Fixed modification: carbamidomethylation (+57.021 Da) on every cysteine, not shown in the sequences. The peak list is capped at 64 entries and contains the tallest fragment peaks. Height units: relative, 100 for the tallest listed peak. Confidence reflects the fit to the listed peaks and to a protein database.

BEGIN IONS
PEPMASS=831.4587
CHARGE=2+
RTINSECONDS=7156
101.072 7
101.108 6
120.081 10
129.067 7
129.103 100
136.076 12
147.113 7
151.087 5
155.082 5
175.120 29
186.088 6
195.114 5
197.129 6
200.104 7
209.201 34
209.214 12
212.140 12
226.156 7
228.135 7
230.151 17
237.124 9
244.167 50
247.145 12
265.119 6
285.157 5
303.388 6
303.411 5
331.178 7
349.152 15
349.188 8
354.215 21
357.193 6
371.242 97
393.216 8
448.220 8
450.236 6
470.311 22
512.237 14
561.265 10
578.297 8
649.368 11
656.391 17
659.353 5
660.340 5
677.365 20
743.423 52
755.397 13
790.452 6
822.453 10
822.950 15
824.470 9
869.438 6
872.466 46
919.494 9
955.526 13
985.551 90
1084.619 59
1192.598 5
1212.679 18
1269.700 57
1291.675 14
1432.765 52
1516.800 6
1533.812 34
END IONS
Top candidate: KTYGQVLESWVPVR
How sure: 0.99
Could also be: n/a
Calculated mass: 1660.8937 Da
Share of listed intensity explained: 70%
Protein's organism: Drosophila melanogaster
Labelled peaks: 101.07 imm(Q), 101.11 a1, 136.08 imm(Y), 175.12 y1, 186.09 GQ internal, 197.13 VP internal, 212.14 b2-H2O, 228.14 QV internal, 230.15 b2, 237.12 TY-CO internal, 265.12 TY internal, 285.16 GQV internal, 349.15 YGQ internal, 354.22 y3-NH3, 371.24 y3, 393.22 b3, 448.22 YGQV internal, 450.24 b4, 470.31 y4, 561.27 b5-NH3, 578.30 b5, 649.37 a6, 656.39 y5, 659.35 b6-H2O, 660.34 b6-NH3, 677.37 b6, 743.42 y6, 790.45 b7, 822.45 p-H2O++, 822.95 p-NH3++, 872.47 y7, 919.49 b8, 985.55 y8, 1084.62 y9, 1192.60 b10, 1212.68 y10, 1269.70 y11, 1291.68 b11, 1432.77 y12, 1533.81 y13

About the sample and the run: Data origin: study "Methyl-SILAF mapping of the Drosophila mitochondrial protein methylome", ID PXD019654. The sample derives from Drosophila melanogaster. Peptides were produced with trypsin as the protease. Acquired with HCD fragmentation.